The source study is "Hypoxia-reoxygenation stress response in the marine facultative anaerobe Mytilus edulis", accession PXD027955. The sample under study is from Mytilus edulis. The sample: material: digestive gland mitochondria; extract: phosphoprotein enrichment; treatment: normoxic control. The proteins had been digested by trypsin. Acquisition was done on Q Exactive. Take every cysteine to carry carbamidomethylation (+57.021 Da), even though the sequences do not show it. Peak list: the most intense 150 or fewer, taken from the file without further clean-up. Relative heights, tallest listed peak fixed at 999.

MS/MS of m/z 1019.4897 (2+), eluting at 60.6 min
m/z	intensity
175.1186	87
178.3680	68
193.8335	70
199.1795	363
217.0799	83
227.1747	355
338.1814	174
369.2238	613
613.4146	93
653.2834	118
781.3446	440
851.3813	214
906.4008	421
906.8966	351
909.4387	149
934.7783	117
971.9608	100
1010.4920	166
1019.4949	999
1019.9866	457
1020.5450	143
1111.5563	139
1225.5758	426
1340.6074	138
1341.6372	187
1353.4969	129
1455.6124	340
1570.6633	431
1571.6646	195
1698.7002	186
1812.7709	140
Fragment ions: 175.1186 y1 | 199.1795 a2 | 227.1747 b2 | 338.1814 y2 | 653.2834 y5 | 781.3446 y6 | 906.4008 y15++ | 906.8966 y15++ M+1 | 909.4387 y7 | 1010.4920 y8 | 1225.5758 y10 | 1340.6074 y11 | 1455.6124 y12 | 1570.6633 y13 | 1571.6646 y13 M+1 | 1698.7002 y14
Proposed peptides:
* LILQDDDNTTKQEGEYR - 99%
Precursor mass error: -0.1 ppm
Bond coverage: 12 of 16
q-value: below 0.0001
Taxon: Mytilus edulis